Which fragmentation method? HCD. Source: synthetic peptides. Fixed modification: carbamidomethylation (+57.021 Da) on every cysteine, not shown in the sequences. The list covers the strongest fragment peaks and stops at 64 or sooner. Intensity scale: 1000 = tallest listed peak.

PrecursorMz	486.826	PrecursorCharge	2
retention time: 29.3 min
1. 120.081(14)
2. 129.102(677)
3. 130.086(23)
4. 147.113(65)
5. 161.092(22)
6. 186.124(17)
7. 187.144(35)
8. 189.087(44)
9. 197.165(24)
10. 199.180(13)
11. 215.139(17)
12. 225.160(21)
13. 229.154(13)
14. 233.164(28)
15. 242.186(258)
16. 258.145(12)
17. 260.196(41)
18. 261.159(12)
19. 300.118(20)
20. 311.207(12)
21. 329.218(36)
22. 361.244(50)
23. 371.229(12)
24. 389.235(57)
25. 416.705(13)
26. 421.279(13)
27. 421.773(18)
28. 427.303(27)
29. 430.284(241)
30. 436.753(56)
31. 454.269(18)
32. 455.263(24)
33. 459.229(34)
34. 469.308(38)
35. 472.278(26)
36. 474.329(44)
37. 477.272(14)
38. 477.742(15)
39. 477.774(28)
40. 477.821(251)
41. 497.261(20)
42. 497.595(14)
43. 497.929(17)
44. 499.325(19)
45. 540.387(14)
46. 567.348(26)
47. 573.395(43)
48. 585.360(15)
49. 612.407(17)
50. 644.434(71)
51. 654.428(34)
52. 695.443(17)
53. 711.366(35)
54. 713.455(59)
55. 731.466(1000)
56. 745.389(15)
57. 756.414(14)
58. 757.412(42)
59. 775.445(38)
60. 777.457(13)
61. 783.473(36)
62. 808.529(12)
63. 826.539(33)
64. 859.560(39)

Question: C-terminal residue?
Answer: Lysine, symbol K.

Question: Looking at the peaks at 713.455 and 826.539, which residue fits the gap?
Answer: Taking the difference yields 113.084, in agreement with leucine or isoleucine (L/I), residue mass 113.084.

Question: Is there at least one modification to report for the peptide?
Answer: The answer is no.

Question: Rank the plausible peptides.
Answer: LKSAVLTLK
ID confidence: 0.99
Close rivals: none found

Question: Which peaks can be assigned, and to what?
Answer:
- 147.11: y1+
- 260.20: y2+
- 361.24: y3+
- 474.33: y4+
- 573.40: y5+
- 644.43: y6+
- 731.47: y7+
- 859.56: y8+
- 430.28: y8++
- 242.19: b2+
- 329.22: b3+
- 499.33: b5+
- 612.41: b6+
- 713.46: b7+
- 826.54: b8+
- 129.10: y1-H2O+
- 130.09: y1-NH3+
- 229.15: y4-NH3++
- 421.28: y8-H2O++
- 421.77: y8-NH3++
- 225.16: b2-NH3+
- 311.21: b3-H2O+
- 695.44: b7-H2O+
- 808.53: b8-H2O+
- 477.82: precursor-H2O++
- 187.14: int LT-CO
- 215.14: int LT
- 258.15: int SAV
- 371.23: int SAVL